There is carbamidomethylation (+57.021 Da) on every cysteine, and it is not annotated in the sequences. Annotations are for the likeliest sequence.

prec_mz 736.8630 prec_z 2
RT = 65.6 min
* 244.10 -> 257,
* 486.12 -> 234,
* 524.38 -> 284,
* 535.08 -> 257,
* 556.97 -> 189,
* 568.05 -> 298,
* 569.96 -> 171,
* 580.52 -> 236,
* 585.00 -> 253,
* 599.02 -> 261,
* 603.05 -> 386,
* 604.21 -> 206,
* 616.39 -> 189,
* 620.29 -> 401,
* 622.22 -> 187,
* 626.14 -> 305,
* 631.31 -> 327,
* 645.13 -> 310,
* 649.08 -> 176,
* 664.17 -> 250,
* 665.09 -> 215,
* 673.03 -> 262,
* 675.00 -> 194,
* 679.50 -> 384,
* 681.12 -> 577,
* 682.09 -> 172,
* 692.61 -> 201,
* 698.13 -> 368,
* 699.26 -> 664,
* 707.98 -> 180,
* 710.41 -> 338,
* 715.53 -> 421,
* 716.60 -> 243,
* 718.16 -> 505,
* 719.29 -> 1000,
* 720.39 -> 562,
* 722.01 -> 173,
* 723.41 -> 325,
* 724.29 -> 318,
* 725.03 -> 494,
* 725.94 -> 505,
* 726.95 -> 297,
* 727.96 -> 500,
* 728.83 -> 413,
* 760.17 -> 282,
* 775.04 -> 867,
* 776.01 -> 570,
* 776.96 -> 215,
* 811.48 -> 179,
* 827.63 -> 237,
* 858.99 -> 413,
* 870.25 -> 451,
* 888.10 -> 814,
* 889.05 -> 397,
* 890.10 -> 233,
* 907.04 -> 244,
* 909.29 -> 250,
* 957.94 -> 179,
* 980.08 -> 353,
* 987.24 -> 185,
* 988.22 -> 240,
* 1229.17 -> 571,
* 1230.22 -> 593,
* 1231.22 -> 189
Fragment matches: 244.10 (y2+), 603.05 (y5+), 718.16 (y6+), 775.04 (y7+), 888.10 (y8+), 987.24 (y9+), 486.12 (b4+), 585.00 (b5+), 698.13 (b6+), 870.25 (b8+), 1229.17 (b11+), 568.05 (b5-NH3+), 556.97 (a5+), 727.96 (p-H2O++), 889.05 (y8+ isotope)
Call: ANNWVIGDPFDPK, almost certain
Modified residues: none | Chemical formula: C68H97N17O20 | Calculated mass: 1471.7096 Da | Mass error: +1.3 ppm | Cleavages seen: 6 of 12 | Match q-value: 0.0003 | Neutral mass: 1471.711 Da

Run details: The proteins had been digested by trypsin. Fragment ions were generated by CID. MS2 resolution: low (0.5 m/z tolerance).